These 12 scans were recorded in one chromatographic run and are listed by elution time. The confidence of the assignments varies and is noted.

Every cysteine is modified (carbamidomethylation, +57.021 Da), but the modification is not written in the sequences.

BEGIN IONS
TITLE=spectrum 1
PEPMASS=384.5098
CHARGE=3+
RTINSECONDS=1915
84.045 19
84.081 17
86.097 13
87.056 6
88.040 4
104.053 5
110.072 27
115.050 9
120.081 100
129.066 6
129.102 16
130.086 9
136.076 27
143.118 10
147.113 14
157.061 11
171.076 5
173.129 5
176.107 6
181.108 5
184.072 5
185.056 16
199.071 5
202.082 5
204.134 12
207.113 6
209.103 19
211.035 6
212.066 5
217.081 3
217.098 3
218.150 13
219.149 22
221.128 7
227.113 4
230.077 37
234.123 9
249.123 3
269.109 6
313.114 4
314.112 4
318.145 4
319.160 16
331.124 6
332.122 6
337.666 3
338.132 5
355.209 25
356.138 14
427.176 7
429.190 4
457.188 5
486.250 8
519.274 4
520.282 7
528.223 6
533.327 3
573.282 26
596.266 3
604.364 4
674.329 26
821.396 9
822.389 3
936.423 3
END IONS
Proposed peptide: TN(deam)NFTSMHAK
Reliability: 0.55
Also possible: TNN(deam)FTSMHAK, 0.40
The doubt is over which residue is modified.
Peak labels under the best match: 147.113 is y(1) | 218.150 is y(2) | 355.209 is y(3) | 486.250 is y(4) | 573.282 is y(5) | 674.329 is y(6) | 337.666 is y(6)²⁺ | 821.396 is y(7) | 217.081 is b(2) | 331.124 is b(3) | 129.102 is y(1)-H2O | 130.086 is y(1)-NH3 | 199.071 is b(2)-H2O | 313.114 is b(3)-H2O | 181.108 is internal HA-CO | 202.082 is internal N(deam)N-CO | 209.103 is internal HA | 221.128 is internal FT-CO | 230.077 is internal N(deam)N | 249.123 is internal FT | 269.109 is internal MH | 356.138 is internal SMH | 427.176 is internal SMHA | 457.188 is internal TSMH | 84.081 is Imm-K-NH3 | 87.056 is Imm-N | 104.053 is Imm-M | 110.072 is Imm-H | 120.081 is Imm-F

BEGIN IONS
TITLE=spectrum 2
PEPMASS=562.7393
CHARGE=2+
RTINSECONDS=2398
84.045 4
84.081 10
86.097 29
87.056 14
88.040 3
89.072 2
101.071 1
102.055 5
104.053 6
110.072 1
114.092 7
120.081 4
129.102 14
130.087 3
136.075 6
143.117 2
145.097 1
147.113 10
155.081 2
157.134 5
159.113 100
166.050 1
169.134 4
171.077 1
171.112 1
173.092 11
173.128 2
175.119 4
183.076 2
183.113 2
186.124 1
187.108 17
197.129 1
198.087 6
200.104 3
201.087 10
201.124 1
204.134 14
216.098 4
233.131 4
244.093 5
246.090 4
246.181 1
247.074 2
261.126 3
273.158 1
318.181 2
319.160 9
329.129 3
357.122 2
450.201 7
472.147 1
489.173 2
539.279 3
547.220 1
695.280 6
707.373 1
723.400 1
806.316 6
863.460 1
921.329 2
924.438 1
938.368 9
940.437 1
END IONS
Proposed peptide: SVNT(fo)MNMDGK
Reliability: 0.90
Peak labels: 147.113 is y(1) | 204.134 is y(2) | 319.160 is y(3) | 450.201 is y(4) | 695.280 is y(6) | 938.368 is y(8) | 187.108 is b(2) | 806.316 is b(7) | 129.102 is y(1)-H2O | 130.087 is y(1)-NH3 | 186.124 is y(2)-H2O | 547.220 is y(5)-NH3 | 159.113 is a(2) | 273.158 is a(3) | 216.098 is internal NT(fo)-CO | 244.093 is internal NT(fo) | 246.090 is internal MN | 247.074 is internal MD | 489.173 is internal NT(fo)MN | 84.081 is Imm-K-NH3 | 87.056 is Imm-N | 88.040 is Imm-D | 104.053 is Imm-M

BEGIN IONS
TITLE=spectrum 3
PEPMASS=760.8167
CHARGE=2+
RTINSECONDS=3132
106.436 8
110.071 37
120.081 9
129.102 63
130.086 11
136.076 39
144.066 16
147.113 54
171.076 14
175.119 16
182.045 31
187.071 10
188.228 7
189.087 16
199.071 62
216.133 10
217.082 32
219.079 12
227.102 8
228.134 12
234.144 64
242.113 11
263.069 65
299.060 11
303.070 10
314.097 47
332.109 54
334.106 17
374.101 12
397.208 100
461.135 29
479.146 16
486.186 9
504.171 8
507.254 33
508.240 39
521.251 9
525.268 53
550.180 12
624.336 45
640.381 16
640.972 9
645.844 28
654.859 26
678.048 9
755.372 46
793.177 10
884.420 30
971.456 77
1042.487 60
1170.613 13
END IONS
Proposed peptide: unassigned

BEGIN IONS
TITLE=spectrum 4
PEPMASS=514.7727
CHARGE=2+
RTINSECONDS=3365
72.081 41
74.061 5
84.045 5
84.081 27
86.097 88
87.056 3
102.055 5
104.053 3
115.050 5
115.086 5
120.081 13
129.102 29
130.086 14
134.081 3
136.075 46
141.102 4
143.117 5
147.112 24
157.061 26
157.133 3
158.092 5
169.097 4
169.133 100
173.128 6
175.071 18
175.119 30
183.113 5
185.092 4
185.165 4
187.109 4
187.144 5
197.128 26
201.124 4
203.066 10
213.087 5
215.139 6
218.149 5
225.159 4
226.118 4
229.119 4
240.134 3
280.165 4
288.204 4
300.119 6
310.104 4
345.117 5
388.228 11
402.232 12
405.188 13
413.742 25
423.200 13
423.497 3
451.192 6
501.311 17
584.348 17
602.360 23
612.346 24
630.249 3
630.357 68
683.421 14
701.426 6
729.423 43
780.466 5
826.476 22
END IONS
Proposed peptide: SDPVT(fo)LNVR
Reliability: 0.90
Peak labels: 175.119 is y(1) | 388.228 is y(3) | 501.311 is y(4) | 630.357 is y(5) | 729.423 is y(6) | 826.476 is y(7) | 413.742 is y(7)²⁺ | 203.066 is b(2) | 300.119 is b(3) | 158.092 is y(1)-NH3 | 612.346 is y(5)-H2O | 175.071 is a(2) | 169.133 is internal PV-CO | 185.092 is internal DP-CO | 197.128 is internal PV | 201.124 is internal VT(fo)-CO | 213.087 is internal DP | 229.119 is internal VT(fo) | 72.081 is Imm-V | 86.097 is Imm-L/I | 87.056 is Imm-N

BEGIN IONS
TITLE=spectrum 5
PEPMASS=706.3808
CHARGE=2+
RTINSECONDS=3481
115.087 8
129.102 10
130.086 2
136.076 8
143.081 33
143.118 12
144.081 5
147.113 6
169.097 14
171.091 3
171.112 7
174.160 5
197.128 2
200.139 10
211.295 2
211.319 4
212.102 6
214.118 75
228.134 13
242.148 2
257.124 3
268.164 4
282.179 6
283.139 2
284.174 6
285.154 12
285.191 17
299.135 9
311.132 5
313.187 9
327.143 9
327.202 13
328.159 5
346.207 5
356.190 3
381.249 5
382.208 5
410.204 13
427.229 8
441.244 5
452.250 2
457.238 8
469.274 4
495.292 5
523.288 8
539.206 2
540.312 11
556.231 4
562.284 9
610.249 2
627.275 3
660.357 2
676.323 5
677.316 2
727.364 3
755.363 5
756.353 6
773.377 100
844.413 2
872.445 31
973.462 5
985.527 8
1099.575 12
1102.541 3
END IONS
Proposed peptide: AAAVNIVPNST(fo)GAAK
Reliability: 0.50
Also possible: AAAVNIVPNS(fo)TGAAK, 0.40
The doubt is over which residue is modified.
Peak labels under the best match: 147.113 is y(1) | 346.207 is y(4) | 562.284 is y(6) | 676.323 is y(7) | 773.377 is y(8) | 872.445 is y(9) | 985.527 is y(10) | 1099.575 is y(11) | 143.081 is b(2) | 214.118 is b(3) | 313.187 is b(4) | 427.229 is b(5) | 540.312 is b(6) | 129.102 is y(1)-H2O | 130.086 is y(1)-NH3 | 200.139 is y(2)-H2O | 457.238 is y(5)-H2O | 755.363 is y(8)-H2O | 756.353 is y(8)-NH3 | 410.204 is b(5)-NH3 | 523.288 is b(6)-NH3 | 115.087 is a(2) | 285.191 is a(4) | 143.118 is internal AV-CO | 171.112 is internal AV | 197.128 is internal VP | 212.102 is internal PN | 228.134 is internal NI | 242.148 is internal AAV | 285.154 is internal AVN | 299.135 is internal PNS | 327.202 is internal VNI | 356.190 is internal AAVN | 556.231 is internal PNST(fo)GA

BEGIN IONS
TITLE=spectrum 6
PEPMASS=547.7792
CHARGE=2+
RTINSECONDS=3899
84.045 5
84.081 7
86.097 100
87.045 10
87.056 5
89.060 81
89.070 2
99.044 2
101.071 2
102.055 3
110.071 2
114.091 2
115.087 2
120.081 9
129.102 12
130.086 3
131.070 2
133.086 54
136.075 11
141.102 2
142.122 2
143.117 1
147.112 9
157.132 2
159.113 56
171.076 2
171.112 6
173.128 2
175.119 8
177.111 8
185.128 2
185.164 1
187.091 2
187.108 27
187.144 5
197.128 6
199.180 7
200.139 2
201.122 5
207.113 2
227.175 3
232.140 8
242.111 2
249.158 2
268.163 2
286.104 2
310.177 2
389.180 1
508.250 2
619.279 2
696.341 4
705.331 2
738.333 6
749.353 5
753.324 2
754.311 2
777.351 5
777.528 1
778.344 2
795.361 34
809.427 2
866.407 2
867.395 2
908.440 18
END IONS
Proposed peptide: SVIGTT(fo)FEGR
Reliability: 0.70
Also possible: SVIGT(fo)TFEGR, 0.20
The doubt is over which residue is modified.
Peak labels under the best match: 175.119 is y(1) | 232.140 is y(2) | 508.250 is y(4) | 738.333 is y(6) | 795.361 is y(7) | 908.440 is y(8) | 187.108 is b(2) | 619.279 is y(5)-H2O | 777.351 is y(7)-H2O | 389.180 is y(7)-H2O²⁺ | 159.113 is a(2) | 143.117 is internal IG-CO | 171.112 is internal IG | 84.045 is Imm-E-H2O | 86.097 is Imm-L/I | 102.055 is Imm-E | 120.081 is Imm-F

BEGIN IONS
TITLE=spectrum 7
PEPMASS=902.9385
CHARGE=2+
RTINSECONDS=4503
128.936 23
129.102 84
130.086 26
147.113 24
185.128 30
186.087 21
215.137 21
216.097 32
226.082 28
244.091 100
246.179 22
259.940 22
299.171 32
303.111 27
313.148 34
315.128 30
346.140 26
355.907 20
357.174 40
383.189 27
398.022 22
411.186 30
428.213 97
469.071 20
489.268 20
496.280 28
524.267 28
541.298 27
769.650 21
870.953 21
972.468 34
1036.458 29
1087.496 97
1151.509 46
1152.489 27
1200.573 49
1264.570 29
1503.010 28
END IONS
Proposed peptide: LANELLDAM(ox)NNTGAS(fo)VK
Reliability: 0.80
Peak labels: 147.113 is y(1) | 246.179 is y(2) | 489.268 is y(5) | 1036.458 is y(10) | 1151.509 is y(11) | 1264.570 is y(12) | 185.128 is b(2) | 299.171 is b(3) | 428.213 is b(4) | 541.298 is b(5) | 129.102 is y(1)-H2O | 130.086 is y(1)-NH3 | 972.468 is y(10)-CH4SO | 1087.496 is y(11)-CH4SO | 411.186 is b(4)-NH3 | 524.267 is b(5)-NH3 | 226.082 is internal GAS(fo)-H2O | 244.091 is internal GAS(fo) | 315.128 is internal ANE | 357.174 is internal NEL

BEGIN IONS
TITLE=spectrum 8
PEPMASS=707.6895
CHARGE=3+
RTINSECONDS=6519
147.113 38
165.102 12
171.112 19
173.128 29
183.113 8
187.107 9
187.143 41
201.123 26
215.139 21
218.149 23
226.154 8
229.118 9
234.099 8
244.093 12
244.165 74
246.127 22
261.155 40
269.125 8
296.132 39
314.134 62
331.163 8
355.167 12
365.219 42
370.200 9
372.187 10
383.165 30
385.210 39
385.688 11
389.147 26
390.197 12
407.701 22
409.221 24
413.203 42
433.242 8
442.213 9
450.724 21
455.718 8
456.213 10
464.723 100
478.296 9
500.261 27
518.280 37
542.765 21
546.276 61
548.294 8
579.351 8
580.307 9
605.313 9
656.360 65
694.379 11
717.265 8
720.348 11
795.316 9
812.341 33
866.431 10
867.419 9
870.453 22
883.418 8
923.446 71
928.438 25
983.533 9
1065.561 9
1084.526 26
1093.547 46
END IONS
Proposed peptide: GTHIHPGNNVGIGGDDTLFAK picked at isotope +1
Reliability: 0.99
Peak labels: 147.113 is y(1) | 218.149 is y(2) | 365.219 is y(3) | 183.113 is y(3)²⁺ | 478.296 is y(4) | 579.351 is y(5) | 694.379 is y(6) | 866.431 is y(8) | 923.446 is y(9) | 1093.547 is y(11) | 296.132 is b(3) | 409.221 is b(4) | 546.276 is b(5) | 407.701 is b(8)²⁺ | 928.438 is b(9) | 464.723 is b(9)²⁺ | 1084.526 is b(11) | 542.765 is b(11)²⁺ | 201.123 is y(2)-NH3 | 455.718 is b(9)-H2O²⁺ | 456.213 is b(9)-NH3²⁺ | 518.280 is a(5) | 171.112 is internal GI | 187.143 is internal TL-CO | 215.139 is internal TL | 269.125 is internal PGN | 383.165 is internal PGNN | 433.242 is internal TLFA

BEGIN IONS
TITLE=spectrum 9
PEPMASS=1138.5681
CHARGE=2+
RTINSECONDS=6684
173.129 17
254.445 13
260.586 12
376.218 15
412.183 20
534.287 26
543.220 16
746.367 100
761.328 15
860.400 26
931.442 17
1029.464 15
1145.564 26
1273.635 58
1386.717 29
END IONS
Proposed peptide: SLGGDMVTQLGATLANPDASTAGK picked at isotope +1
Reliability: 0.90
Peak labels: 376.218 is y(4) | 534.287 is y(6) | 746.367 is y(8) | 860.400 is y(9) | 931.442 is y(10) | 1145.564 is y(12) | 1273.635 is y(14) | 1386.717 is y(15) | 412.183 is b(5)-H2O | 543.220 is b(6)-H2O | 173.129 is a(2)

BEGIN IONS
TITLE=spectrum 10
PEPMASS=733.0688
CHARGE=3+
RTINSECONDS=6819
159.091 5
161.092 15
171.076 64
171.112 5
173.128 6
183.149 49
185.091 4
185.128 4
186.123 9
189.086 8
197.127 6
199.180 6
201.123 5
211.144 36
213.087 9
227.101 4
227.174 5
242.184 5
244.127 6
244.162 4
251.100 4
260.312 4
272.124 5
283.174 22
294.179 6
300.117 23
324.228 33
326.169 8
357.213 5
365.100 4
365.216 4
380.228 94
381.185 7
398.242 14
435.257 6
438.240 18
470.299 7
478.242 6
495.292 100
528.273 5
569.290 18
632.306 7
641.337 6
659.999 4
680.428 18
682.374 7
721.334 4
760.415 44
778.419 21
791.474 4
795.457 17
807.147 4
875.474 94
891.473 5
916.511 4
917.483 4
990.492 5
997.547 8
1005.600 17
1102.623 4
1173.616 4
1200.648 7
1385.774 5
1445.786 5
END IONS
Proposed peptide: STEPILIKDPIDPPWPPGKP
Reliability: 0.90
Peak labels: 244.162 is y(2) | 398.242 is y(4) | 495.292 is y(5) | 778.419 is y(7) | 875.474 is y(8) | 438.240 is y(8)²⁺ | 990.492 is y(9) | 1200.648 is y(11) | 189.086 is b(2) | 528.273 is b(5) | 641.337 is b(6) | 997.547 is b(9) | 283.174 is y(3)-H2O | 380.228 is y(4)-H2O | 171.076 is b(2)-H2O | 300.117 is b(3)-H2O | 891.473 is b(16)-H2O²⁺ | 161.092 is a(2) | 183.149 is internal PI-CO | 185.091 is internal DP-CO | 186.123 is internal GK | 199.180 is internal IL-CO | 211.144 is internal PI | 213.087 is internal DP | 227.101 is internal EP | 227.174 is internal IL | 242.184 is internal IK | 244.127 is internal KD | 324.228 is internal PIL | 326.169 is internal DPI | 357.213 is internal IKD | 478.242 is internal PPWP | 680.428 is internal PILIKD | 159.091 is Imm-W

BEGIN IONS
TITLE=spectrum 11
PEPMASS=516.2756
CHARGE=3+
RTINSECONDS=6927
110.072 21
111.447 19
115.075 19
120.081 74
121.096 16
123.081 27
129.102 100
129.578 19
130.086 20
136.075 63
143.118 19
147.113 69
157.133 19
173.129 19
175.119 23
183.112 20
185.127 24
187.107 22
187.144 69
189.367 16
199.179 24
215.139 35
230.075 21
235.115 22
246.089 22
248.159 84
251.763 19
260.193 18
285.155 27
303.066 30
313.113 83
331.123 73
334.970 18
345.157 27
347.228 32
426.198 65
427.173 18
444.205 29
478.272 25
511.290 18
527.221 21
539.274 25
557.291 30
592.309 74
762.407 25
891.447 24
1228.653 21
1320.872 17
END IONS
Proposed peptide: N(deam)NTLLVEGINMVTK
Reliability: 0.75
Also possible: NN(deam)TLLVEGINMVTK, 0.20
The doubt is over which residue is modified.
Peak labels under the best match: 147.113 is y(1) | 248.159 is y(2) | 347.228 is y(3) | 478.272 is y(4) | 592.309 is y(5) | 762.407 is y(7) | 891.447 is y(8) | 230.075 is b(2) | 331.123 is b(3) | 444.205 is b(4) | 557.291 is b(5) | 129.102 is y(1)-H2O | 130.086 is y(1)-NH3 | 313.113 is b(3)-H2O | 426.198 is b(4)-H2O | 539.274 is b(5)-H2O | 187.144 is internal TL-CO | 215.139 is internal TL | 246.089 is internal NM | 285.155 is internal GIN | 345.157 is internal NMV

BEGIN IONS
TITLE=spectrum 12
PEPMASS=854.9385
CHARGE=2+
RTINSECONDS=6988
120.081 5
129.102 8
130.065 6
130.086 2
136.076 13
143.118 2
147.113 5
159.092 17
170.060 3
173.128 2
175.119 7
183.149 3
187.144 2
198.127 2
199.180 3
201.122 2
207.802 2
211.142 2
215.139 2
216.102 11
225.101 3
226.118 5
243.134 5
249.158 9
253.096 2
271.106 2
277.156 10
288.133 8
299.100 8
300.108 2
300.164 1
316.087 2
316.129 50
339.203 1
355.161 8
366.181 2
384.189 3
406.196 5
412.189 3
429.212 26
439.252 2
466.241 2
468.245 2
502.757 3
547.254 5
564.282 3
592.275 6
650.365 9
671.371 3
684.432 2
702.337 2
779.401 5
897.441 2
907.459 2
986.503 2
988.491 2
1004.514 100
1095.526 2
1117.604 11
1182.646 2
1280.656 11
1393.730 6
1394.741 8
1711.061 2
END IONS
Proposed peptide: no reliable match

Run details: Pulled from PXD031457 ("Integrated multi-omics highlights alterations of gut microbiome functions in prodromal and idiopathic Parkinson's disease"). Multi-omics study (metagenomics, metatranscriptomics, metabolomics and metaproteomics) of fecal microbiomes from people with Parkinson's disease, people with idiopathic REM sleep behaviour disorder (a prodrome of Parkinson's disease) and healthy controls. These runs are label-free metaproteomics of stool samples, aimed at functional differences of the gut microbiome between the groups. Experimental condition: organism: human gut metagenome; material: feces; clinical group: idiopathic REM sleep behaviour disorder. The proteins had been digested by trypsin. What were the spectra measured on? Q Exactive HF.